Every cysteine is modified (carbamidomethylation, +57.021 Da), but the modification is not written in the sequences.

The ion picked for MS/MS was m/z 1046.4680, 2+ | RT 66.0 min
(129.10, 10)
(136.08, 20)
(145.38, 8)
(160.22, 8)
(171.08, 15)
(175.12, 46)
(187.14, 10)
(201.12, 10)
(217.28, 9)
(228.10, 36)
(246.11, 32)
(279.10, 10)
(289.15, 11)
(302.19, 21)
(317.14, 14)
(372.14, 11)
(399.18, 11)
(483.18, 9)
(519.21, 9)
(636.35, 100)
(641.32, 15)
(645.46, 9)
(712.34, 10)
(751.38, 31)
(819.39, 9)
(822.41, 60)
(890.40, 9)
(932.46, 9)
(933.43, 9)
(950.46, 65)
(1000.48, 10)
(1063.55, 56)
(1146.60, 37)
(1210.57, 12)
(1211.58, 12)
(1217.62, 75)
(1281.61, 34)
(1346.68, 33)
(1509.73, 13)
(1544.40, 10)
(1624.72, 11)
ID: TSGASDYEAM[Oxidation]LQADSQFVR (prob. 99%)
Modifications: oxidation on M10 | Molecular formula: C87H134N24O34S | Calculated monoisotopic mass: 2090.9215 Da | Share of listed intensity explained: 74% | Bonds covered: 11 of 18 | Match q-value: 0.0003 | Protein: Uncharacterized protein (PTTT1_LOCUS23525, A0A8J9X434) | Precursor neutral mass: 2090.921 Da | Residues the ladder does not order: T1-G3, S5-D6, Y7-E8, S15-V18
Explained peaks:
(129.10, 10) <?>
(136.08, 20) <Imm-Y>
(145.38, 8) <?>
(160.22, 8) <?>
(171.08, 15) <b2-18>
(175.12, 46) <y1>
(187.14, 10) <?>
(201.12, 10) <?>
(217.28, 9) <?>
(228.10, 36) <b3-18>
(246.11, 32) <b3>
(279.10, 10) <internal-DY>
(289.15, 11) <a4>
(302.19, 21) <?>
(317.14, 14) <b4>
(372.14, 11) <?>
(399.18, 11) <?>
(483.18, 9) <?>
(519.21, 9) <b6>
(636.35, 100) <y5>
(641.32, 15) <y11(2+)>
(645.46, 9) <?>
(712.34, 10) <?>
(751.38, 31) <y6>
(819.39, 9) <?>
(822.41, 60) <y7>
(890.40, 9) <?>
(932.46, 9) <y8-18>
(933.43, 9) <y8-17>
(950.46, 65) <y8>
(1000.48, 10) <?>
(1063.55, 56) <y9>
(1146.60, 37) <?>
(1210.57, 12) <y10>
(1211.58, 12) <y10 13C>
(1217.62, 75) <y11-64>
(1281.61, 34) <y11>
(1346.68, 33) <?>
(1509.73, 13) <y13-64>
(1544.40, 10) <?>
(1624.72, 11) <?>

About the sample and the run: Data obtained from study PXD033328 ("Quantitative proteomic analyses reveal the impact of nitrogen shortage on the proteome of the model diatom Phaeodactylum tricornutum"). The sample comes from Phaeodactylum tricornutum. Recorded for this sample: strain: Pt1 CCMP2561; material: cells; time: 7 days. The proteins were cleaved with trypsin. MS2 spectra: HCD, acquired on Q Exactive HF.